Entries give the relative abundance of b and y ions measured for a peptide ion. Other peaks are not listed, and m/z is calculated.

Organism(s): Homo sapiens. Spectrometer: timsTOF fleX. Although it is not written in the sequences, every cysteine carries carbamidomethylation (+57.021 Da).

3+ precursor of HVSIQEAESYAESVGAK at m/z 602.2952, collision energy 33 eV
[
(437.25,23) = b4
(824.41,33) = y8
(894.43,62) = b8
(911.45,74) = y9
(981.46,100) = b9
(1040.49,15) = y10
(1111.53,48) = y11
]

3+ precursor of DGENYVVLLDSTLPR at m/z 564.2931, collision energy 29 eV
[
(801.45,14) = y7
(890.43,100) = b8
(914.53,14) = y8
(1003.51,58) = b9
(1013.60,76) = y9
]

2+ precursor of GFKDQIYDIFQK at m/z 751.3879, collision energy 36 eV
[
(576.28,14) = b5
(813.41,12) = y6
(852.43,32) = b7
(926.50,39) = y7
(967.45,54) = b8
(1054.56,100) = y8
(1080.54,13) = b9
(1169.58,96) = y9
(1227.60,32) = b10
]

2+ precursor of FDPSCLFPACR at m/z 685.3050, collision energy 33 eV
[
(763.39,100) = y6
(867.37,89) = b7
(923.42,55) = y7
(1010.45,59) = y8
(1107.51,36) = y9
]

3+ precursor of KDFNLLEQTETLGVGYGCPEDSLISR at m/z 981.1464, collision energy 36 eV
[
(609.80,58) = b10(2+)
(904.96,73) = b16(2+)
(916.47,69) = y8
(933.47,28) = b17(2+)
(977.46,79) = y18(2+)
(988.51,27) = b8
(1013.48,84) = b18(2+)
(1041.49,100) = y19(2+)
(1076.50,34) = y9
(1089.56,31) = b9
(1133.53,52) = y10
]

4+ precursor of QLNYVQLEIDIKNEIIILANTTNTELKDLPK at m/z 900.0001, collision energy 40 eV
[
(835.97,97) = y15(2+)
(842.50,53) = y7
(859.47,88) = b7
(943.55,49) = y8
(949.05,100) = y17(2+)
(964.03,60) = b16(2+)
(988.51,96) = b8
(1057.59,54) = y9
(1070.60,68) = y19(2+)
]

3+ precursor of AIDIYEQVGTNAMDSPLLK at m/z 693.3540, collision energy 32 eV
[
(833.40,51) = b7
(874.47,34) = y8
(932.47,78) = b8
(947.47,67) = y17(2+)
(988.51,100) = y9
(989.49,45) = b9
(1004.01,61) = y18(2+)
(1089.56,15) = y10
(1090.54,79) = b10
(1146.58,94) = y11
]

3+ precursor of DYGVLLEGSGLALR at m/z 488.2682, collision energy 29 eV
[
(673.40,28) = y7
(790.40,100) = b7
(802.44,60) = y8
(915.53,28) = y9
(1028.61,49) = y10
]

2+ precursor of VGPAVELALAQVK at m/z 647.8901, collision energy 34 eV
[
(742.48,80) = y7
(850.50,70) = b9
(871.52,14) = y8
(921.54,53) = b10
(970.59,100) = y9
(1041.63,90) = y10
(1049.60,36) = b11
(1138.68,97) = y11
(1195.70,14) = y12
]